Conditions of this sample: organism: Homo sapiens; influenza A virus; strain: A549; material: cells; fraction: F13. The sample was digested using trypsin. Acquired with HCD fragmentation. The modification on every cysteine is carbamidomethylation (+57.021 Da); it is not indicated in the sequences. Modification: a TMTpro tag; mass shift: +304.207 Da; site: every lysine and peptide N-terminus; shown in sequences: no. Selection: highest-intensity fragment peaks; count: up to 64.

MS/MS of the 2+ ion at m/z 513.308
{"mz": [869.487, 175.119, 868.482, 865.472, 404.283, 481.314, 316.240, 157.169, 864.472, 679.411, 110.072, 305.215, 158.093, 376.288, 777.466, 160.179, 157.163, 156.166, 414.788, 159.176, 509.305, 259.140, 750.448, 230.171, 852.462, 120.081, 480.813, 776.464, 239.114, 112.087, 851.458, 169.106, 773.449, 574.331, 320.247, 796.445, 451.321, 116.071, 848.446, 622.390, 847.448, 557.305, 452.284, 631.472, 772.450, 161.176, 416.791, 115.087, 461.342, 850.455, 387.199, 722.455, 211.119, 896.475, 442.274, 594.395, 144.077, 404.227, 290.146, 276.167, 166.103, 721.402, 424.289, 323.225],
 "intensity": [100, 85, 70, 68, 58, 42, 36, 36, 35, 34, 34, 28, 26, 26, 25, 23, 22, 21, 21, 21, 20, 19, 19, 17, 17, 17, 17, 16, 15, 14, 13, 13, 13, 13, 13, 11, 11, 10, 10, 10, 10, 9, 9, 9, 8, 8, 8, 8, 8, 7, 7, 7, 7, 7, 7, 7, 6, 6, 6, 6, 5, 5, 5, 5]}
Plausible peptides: {"FGLGATR": 0.99}
PTMs: only the fixed ones | Chemical formula: C40[13C]7H77N11[15N]2O12 | Monoisotopic mass: 1024.5990 Da | Matched intensity: 30% | Organism: Homo sapiens | Order taken from the database: none
Assigned peaks: 112.087 imm(R-NH3) | 120.081 imm(F) | 158.093 y1-NH3 | 175.119 y1 | 259.140 y2-NH3 | 276.167 y2 | 305.215 tag ion | 387.199 y4-NH3 | 404.227 y4 | 424.289 a1 | 452.284 b1 | 481.314 a2 | 509.305 b2 | 557.305 y6-NH3 | 574.331 y6 | 594.395 a3 | 622.390 b3 | 679.411 b4 | 722.455 a5 | 750.448 b5